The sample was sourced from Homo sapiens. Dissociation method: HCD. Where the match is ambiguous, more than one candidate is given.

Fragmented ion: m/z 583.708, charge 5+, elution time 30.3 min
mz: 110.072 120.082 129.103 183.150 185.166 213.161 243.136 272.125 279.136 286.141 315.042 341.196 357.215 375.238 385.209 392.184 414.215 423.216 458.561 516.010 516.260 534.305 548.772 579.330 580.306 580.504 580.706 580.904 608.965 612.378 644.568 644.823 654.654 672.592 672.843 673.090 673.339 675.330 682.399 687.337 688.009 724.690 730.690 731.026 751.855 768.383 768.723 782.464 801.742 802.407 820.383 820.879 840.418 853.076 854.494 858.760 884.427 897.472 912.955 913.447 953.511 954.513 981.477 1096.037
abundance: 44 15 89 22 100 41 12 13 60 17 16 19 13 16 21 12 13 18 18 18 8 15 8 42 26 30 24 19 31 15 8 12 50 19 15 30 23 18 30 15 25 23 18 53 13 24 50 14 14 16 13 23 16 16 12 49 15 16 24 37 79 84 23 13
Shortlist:
  KVLGDVIEVHGKHEERQDEHGFISR, 99%
Modifications: none
Elemental formula: C126H200N40O40
Theoretical neutral mass: 2913.4846 Da
Matched intensity: 41%
Protein match: Alpha-crystallin B chain (CRYAB, P02511)
Location: 92-116
Protein's organism: Homo sapiens
Peak identities:
imm H: 110.072
imm F: 120.082
int GDV: 272.125
int LGD: 286.141
y3: 375.238
int VLGD: 385.209
y7-H2O^2+: 414.215
y7^2+: 423.216
y11^3+: 458.561
y5: 579.330
p-NH3^5+: 580.306
p-NH3^5+ iso1: 580.504
p-NH3^5+ iso2: 580.706
p-NH3^5+ iso3: 580.904
y15^3+: 608.965
b6: 612.378
y16^3+: 654.654
y11^2+: 687.337
y18^3+: 730.690
y12^2+: 751.855
y19^3+: 768.383
y19^3+ iso1: 768.723
y13^2+: 820.383
y13^2+ iso1: 820.879
b8: 854.494
y22^3+: 858.760
y14^2+: 884.427
y15^2+: 912.955
y16^2+: 981.477